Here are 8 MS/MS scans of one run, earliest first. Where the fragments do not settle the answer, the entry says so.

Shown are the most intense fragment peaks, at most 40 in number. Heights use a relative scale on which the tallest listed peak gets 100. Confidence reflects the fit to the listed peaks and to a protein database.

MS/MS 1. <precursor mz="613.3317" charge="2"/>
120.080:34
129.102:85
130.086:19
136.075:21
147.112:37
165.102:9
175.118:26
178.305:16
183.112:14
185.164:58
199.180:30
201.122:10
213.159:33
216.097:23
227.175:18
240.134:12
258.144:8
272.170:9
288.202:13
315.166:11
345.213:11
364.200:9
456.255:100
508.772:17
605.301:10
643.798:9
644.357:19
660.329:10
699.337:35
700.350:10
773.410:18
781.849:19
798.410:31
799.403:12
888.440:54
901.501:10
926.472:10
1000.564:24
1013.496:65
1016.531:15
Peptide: VLSQVQDPSPR
Conf.: very high
Not ruled out: none
Marked peaks: y1 = 175.118; y2 = 272.170; y4 = 456.255; y6 = 699.337; y7 = 798.410; y8 = 926.472; y9 = 1013.496; b2 = 213.159; a2 = 185.164; int SQV = 315.166

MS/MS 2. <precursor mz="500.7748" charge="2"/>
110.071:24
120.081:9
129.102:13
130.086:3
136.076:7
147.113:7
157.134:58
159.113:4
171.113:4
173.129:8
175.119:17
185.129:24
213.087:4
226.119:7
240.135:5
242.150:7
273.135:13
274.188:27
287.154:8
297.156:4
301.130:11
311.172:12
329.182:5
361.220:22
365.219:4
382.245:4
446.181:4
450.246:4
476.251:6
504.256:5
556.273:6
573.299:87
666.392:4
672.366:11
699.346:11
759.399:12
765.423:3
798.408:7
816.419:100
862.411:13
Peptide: none found

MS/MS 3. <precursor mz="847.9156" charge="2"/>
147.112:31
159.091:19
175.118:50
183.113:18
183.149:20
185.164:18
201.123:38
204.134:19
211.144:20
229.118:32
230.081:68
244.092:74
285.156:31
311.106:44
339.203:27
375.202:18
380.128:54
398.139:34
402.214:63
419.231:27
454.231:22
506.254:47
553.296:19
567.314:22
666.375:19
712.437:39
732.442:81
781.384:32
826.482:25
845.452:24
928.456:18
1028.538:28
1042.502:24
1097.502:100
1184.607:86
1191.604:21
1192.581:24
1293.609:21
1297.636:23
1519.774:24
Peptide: YM[Oxidation]SLPNQAWDNIVK
Conf.: moderate
Not ruled out: none
Marked peaks: y1 = 147.112; y7 = 845.452; y10 = 1184.607; b2 = 311.106; b3 = 398.139; b3-18 = 380.128; Imm-W = 159.091

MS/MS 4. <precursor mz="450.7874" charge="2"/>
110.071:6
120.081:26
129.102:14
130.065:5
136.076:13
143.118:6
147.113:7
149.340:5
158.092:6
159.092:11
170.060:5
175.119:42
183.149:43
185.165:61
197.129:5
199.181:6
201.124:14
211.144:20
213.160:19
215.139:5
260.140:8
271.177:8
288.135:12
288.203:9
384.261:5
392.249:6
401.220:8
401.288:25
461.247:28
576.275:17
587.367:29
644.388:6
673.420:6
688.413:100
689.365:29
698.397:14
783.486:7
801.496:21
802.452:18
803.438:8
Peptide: VLTWLIR
Conf.: high
Not ruled out: none
Marked peaks: y1 = 175.119; y2 = 288.203; y3 = 401.288; y4 = 587.367; y5 = 688.413; y6 = 801.496; b2 = 213.160; y1-17 = 158.092; y2-17 = 271.177; y3-17 = 384.261; y6-18 = 783.486; y6-18^2 = 392.249; a2 = 185.165; int LT-18 = 197.129; int LT = 215.139; int TW-28 = 260.140; int TW = 288.135; int LTW = 401.220; Imm-W = 159.092

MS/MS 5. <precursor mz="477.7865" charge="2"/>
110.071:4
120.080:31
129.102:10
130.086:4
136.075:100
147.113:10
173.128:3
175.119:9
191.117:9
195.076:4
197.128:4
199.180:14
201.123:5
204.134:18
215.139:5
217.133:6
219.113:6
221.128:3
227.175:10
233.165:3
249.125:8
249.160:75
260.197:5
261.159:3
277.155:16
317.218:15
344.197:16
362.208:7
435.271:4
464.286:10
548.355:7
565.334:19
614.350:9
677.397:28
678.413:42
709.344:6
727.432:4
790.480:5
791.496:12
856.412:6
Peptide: YLITFLGK
Conf.: very high
Not ruled out: none
Marked peaks: y1 = 147.113; y2 = 204.134; y3 = 317.218; y4 = 464.286; y5 = 565.334; y6 = 678.413; y7 = 791.496; b2 = 277.155; y1-18 = 129.102; y1-17 = 130.086; a2 = 249.160; int IT-18 = 197.128; int LI-28 = 199.180; int IT = 215.139; int TF-28 = 221.128; int LI = 227.175; int FL-28 = 233.165; int TF = 249.125; int FL = 261.159; int ITF-18 = 344.197; int ITF = 362.208; Imm-F = 120.080; Imm-Y = 136.075

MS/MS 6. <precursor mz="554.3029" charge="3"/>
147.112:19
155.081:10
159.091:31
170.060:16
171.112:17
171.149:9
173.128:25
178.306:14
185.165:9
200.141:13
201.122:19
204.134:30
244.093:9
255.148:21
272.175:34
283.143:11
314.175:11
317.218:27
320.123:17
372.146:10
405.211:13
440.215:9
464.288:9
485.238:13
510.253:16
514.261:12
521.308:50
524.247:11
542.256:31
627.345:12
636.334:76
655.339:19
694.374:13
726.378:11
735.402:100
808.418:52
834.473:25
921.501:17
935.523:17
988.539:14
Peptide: no reliable match

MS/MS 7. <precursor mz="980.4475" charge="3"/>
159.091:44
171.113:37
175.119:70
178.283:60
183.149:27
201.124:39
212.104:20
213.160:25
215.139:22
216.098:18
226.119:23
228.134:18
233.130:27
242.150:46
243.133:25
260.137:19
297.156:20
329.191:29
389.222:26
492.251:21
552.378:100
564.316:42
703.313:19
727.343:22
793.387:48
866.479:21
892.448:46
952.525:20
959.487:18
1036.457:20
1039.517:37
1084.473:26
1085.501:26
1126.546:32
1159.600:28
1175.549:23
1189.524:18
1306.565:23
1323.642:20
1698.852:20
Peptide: no confident match

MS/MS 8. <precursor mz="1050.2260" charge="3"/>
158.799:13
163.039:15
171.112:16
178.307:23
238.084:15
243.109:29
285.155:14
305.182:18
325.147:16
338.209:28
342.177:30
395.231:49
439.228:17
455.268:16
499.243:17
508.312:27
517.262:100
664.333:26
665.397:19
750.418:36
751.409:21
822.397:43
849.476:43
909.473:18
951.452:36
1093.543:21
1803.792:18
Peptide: unknown

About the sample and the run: The digestion used trypsin. The peptides were measured on Orbitrap Fusion Lumos.